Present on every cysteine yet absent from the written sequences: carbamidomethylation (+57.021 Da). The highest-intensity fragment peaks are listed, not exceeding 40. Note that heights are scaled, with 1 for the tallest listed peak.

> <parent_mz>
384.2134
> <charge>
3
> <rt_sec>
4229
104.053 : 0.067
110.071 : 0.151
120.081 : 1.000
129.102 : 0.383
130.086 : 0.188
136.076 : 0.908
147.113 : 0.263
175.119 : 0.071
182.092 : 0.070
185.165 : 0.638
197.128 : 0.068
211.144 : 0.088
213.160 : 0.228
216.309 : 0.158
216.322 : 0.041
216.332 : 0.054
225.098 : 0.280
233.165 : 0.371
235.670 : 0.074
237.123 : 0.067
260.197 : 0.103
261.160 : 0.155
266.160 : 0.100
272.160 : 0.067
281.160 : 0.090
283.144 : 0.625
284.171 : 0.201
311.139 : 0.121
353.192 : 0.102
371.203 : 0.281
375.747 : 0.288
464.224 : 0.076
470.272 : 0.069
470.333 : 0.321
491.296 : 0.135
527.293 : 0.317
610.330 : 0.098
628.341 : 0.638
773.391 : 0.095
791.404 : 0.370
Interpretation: VLFYTGVSHK
Certainty: 99%
Mods: none
Elemental formula: C55H83N13O14
Monoisotopic mass: 1149.6182 Da
Intensity explained: 81%
Backbone bonds with an ion: 8 of 9
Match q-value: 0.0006
Order taken from the database: V1-L2
Fragment ions: y1 = 147.113, y2 = 284.171, y3 = 371.203, y4 = 470.272, y5 = 527.293, y6 = 628.341, y7 = 791.404, b2 = 213.160, y1-H2O = 129.102, y1-NH3 = 130.086, y2-H2O = 266.160, y3-H2O = 353.192, y6-H2O = 610.330, y7-H2O = 773.391, a2 = 185.165, int SH = 225.098, int LF-CO = 233.165, int LF = 261.160, int FY-CO = 283.144, int FY = 311.139, imm. H = 110.071, imm. F = 120.081, imm. Y = 136.076

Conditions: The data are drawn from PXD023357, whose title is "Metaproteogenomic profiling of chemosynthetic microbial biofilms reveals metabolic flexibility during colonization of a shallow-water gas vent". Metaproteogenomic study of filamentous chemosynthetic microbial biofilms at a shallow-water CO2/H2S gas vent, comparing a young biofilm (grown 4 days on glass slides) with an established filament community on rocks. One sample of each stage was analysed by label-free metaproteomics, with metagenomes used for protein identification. Recorded for this sample: organism: microbial mat metagenome (Epsilon- and Gammaproteobacteria); material: filamentous microbial biofilm; setting: shallow-water marine gas vent, about 3 m depth; extract: total protein, Laemmli buffer and urea, in-gel trypsin digest; method: label-free nanoLC-MS/MS, C18, Q Exactive HF, data-dependent acquisition. Digested with trypsin.